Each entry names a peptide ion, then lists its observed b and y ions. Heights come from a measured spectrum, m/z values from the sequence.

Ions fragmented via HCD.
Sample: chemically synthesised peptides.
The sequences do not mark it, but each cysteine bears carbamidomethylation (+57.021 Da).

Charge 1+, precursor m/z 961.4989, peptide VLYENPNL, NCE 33
213.160 35 b2
246.145 26 y2
343.198 100 y3
376.223 13 b3
457.241 17 y4
505.266 11 b4
619.309 7 b5

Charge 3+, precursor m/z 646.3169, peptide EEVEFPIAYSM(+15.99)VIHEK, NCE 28
147.113 2 y1
259.092 22 b2
276.155 6 y2
358.161 4 b3
413.214 15 y3
430.221 2 y7^2
511.752 4 y8^2
526.298 6 y4
547.271 9 y9^2
603.813 5 y10^2
625.367 4 y5
634.272 3 b5
652.339 100 y11^2
725.874 47 y12^2
731.325 1 b6
772.402 4 y6
790.395 12 y13^2
839.929 6 y14^2
859.434 12 y7
1022.498 13 y8
1093.535 20 y9
1206.619 4 y10
1303.672 6 y11

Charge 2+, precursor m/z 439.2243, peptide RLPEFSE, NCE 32
148.060 51 y1
235.092 39 y2
270.192 21 b2
367.245 1 b3
382.161 1 y3
496.288 100 b4
643.356 48 b5
730.388 18 b6

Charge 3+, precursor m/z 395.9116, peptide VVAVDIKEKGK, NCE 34
147.113 13 y1
199.144 35 b2
204.134 34 y2
270.181 9 b3
295.187 10 y5^2
332.229 41 y3
351.729 39 y6^2
409.243 35 y7^2
458.777 46 y8^2
461.272 56 y4
494.295 58 y9^2
543.830 13 y10^2
589.367 83 y5
702.451 48 y6
817.478 100 y7
916.546 22 y8
987.583 8 y9

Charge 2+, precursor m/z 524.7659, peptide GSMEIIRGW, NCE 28
145.061 6 b2
205.097 17 y1
262.119 13 y2
276.101 7 b3
405.144 22 b4
418.220 30 y3
452.739 19 y7^2
496.255 1 y8^2
518.228 9 b5
531.304 85 y4
631.312 2 b6
644.388 100 y5
773.430 96 y6
787.413 13 b7
844.435 8 b8
904.471 19 y7

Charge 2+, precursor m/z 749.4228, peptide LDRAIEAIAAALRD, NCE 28
134.045 2 y1
290.146 3 y2
385.219 10 b3
477.274 4 b9^2
512.793 5 b10^2
616.341 7 y6
635.367 100 y12^2
682.904 43 b13^2
692.881 4 y13^2
698.383 10 b6
800.462 15 y8
882.504 4 b8
929.505 9 y9
1024.579 3 b10
1042.589 4 y10
1095.616 4 b11
1113.626 14 y11
1208.700 5 b12

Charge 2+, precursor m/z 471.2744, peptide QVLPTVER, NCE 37
175.119 24 y1
228.134 13 b2
301.169 18 y5^2
304.162 4 y2
341.218 3 b3
403.230 10 y3
504.278 23 y4
601.330 100 y5
714.414 43 y6
813.483 4 y7

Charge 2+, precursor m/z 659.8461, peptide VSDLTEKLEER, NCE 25
175.119 65 y1
187.108 15 b2
302.135 41 b3
304.162 21 y2
415.219 12 b4
433.204 24 y3
452.740 15 y7^2
509.282 53 y8^2
516.266 12 b5
546.288 38 y4
566.796 76 y9^2
610.312 100 y10^2
645.309 15 b6
674.383 38 y5
803.426 47 y6
886.488 12 b8
904.473 74 y7
1015.531 15 b9
1017.557 15 y8
1132.584 15 y9
1144.573 21 b10

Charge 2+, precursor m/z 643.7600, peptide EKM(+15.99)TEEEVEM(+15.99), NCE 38
166.053 100 y1
258.145 6 b2
295.096 22 y2
394.164 4 y3
405.180 7 b3
506.228 2 b4
635.271 4 b5
764.313 3 b6
893.356 5 b7
992.424 2 b8

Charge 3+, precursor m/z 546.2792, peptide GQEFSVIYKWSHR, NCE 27
175.119 3 y1
186.087 23 b2
312.178 2 y2
315.130 4 b3
357.196 2 y5^2
399.210 4 y3
438.727 3 y6^2
495.269 8 y7^2
544.804 6 y8^2
585.289 10 y4
588.320 25 y9^2
661.854 43 y10^2
713.384 5 y5
726.375 100 y11^2
876.448 10 y6
989.532 5 y7
1175.632 1 y9

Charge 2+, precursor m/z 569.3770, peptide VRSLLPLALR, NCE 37
175.119 9 y1
256.177 2 b2
333.719 2 b6^2
343.209 1 b3
456.293 2 b4
519.843 1 y9^2
569.377 100 y5
682.461 2 y6
779.514 2 b7
795.545 2 y7
850.551 4 b8
882.577 7 y8
963.635 1 b9

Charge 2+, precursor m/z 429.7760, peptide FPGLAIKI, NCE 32
132.102 21 y1
245.128 13 b2
260.197 53 y2
302.150 10 b3
356.242 100 y7^2
373.281 12 y3
415.234 4 b4
444.318 14 y4
486.271 14 b5
557.402 9 y5
614.424 46 y6
711.476 29 y7
727.450 2 b7

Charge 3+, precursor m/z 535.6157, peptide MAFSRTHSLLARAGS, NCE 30
106.050 3 y1
203.085 18 b2
287.669 1 y6^2
416.200 10 b7^2
456.257 2 y9^2
459.716 19 b8^2
461.247 15 y5
516.258 7 b9^2
572.800 3 b10^2
574.331 27 y6
584.831 4 y11^2
628.347 26 y12^2
687.415 14 y7
694.334 2 b6
701.881 100 y13^2
737.400 89 y14^2
774.447 16 y8
831.393 4 b7

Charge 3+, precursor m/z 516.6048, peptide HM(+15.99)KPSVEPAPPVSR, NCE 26
175.119 1 y1
262.151 2 y2
278.166 83 y5^2
285.102 4 b2
313.685 2 y6^2
348.679 4 b6^2
362.211 63 y7^2
413.197 53 b3
426.732 2 y8^2
458.272 16 y4
461.726 14 b8^2
497.245 59 b9^2
510.249 2 b4
545.771 4 b10^2
555.325 80 y5
597.281 2 b5
626.362 13 y6
632.356 5 y12^2
696.350 8 b6
705.874 10 y13^2
723.415 100 y7
825.392 33 b7
852.457 6 y8
993.482 11 b9